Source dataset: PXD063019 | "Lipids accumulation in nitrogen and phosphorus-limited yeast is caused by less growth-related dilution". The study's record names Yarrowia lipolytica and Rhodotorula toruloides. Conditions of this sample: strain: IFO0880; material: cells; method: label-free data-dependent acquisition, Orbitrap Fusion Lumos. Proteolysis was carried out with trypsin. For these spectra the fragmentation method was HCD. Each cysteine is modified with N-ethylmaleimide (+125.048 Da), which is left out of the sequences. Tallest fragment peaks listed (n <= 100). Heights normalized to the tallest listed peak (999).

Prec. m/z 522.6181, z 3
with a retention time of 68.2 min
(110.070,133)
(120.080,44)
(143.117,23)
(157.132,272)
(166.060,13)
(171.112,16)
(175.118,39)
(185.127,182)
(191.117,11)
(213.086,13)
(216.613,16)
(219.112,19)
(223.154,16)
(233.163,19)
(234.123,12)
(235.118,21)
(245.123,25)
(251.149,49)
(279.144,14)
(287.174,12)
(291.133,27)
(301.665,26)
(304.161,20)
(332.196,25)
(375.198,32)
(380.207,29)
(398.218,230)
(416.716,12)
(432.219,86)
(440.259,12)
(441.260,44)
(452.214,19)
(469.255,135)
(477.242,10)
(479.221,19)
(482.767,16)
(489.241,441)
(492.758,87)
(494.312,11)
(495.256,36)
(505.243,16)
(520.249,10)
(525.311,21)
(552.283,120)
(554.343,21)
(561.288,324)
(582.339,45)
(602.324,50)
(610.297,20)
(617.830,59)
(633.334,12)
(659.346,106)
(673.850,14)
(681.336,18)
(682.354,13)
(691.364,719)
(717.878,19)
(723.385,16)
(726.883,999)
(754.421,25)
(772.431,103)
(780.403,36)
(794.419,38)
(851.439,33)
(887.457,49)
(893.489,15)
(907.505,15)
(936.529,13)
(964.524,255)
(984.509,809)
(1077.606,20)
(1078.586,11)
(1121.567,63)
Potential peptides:
  IAFIHPDLGLGGAER (confidence 0.99)
Chemical formula: C71H112N20O20 | Precursor mass error: -2.4 ppm | Share of listed intensity explained: 92% | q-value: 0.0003 | Measured neutral mass: 1564.832 Da
Assigned peaks: y1 at 175.12, y2 at 304.16, y3 at 375.20, y4 at 432.22, y4²⁺ at 216.61, y5 at 489.24, y5²⁺ at 245.12, y6 at 602.32, y6²⁺ at 301.67, y7 at 659.35, y8 at 772.43, y9 at 887.46, y10 at 984.51, y10²⁺ at 492.76, y11 at 1121.57, y11²⁺ at 561.29, y12²⁺ at 617.83, y13²⁺ at 691.36, y14²⁺ at 726.88, b2 at 185.13, b3 at 332.20, b5 at 582.34, b7 at 794.42, b8 at 907.51, b9 at 964.52, b9²⁺ at 482.77, b10 at 1077.61, y8-H2O at 754.42, y11-H2O²⁺ at 552.28, y13-H2O²⁺ at 682.35, y14-H2O²⁺ at 717.88, a2 at 157.13, a5 at 554.34, a9 at 936.53, internal LG-CO at 143.12, internal LG at 171.11, internal AF-CO at 191.12, internal PD at 213.09, internal AF at 219.11, internal IH-CO at 223.15, internal HP at 235.12, internal IH at 251.15, internal FIH at 398.22, internal AFIH at 469.26, H immonium at 110.07, F immonium at 120.08